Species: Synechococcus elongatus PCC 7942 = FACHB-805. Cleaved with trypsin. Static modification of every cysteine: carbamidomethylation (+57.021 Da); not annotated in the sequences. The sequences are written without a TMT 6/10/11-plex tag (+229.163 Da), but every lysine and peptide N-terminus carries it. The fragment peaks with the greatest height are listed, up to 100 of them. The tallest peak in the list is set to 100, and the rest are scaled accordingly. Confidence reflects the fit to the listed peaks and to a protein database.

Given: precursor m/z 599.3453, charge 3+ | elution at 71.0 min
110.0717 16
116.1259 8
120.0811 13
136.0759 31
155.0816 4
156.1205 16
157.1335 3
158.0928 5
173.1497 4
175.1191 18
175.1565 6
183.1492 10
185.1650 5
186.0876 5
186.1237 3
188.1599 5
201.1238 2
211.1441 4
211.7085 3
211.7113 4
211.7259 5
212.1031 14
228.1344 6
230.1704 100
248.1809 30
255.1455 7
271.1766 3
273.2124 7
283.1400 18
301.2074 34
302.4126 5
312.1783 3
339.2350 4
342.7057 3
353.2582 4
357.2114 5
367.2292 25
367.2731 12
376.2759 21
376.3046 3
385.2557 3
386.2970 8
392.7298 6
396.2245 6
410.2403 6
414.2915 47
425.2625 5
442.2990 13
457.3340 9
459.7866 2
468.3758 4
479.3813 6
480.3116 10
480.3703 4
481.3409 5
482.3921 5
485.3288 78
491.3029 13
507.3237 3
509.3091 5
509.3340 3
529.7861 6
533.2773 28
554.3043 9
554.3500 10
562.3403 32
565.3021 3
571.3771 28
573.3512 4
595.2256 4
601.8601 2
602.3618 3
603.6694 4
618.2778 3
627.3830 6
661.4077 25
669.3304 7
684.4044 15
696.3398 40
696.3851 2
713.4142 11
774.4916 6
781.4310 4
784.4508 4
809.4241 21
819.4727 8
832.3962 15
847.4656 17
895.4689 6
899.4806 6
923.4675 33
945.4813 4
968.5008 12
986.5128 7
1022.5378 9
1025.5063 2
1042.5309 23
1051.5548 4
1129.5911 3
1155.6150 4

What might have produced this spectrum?
STDYINVIVADK (high, 99%)

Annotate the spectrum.
136.0759: Imm-Y | 230.1704: intact tag | 376.2759: y1 | 491.3029: y2 | 533.2773: b3 | 562.3403: y3 | 661.4077: y4 | 696.3398: b4 | 774.4916: y5 | 781.4310: a5 | 809.4241: b5 | 895.4689: a6 | 923.4675: b6 | 1022.5378: b7
Looks chimeric with: HIFGYPGGAILPIYDELHR, charge 4, m/z 600.08; its peaks: 175.1191: y1 | 312.1783: y2 | 425.2625: y3 | 480.3116: b2 | 554.3043: y4 | 627.3830: b3 | 669.3304: y5 | 684.4044: b4 | 832.3962: y6 | 847.4656: b5 | 945.4813: y7 | 1042.5309: y8 | 1155.6150: y9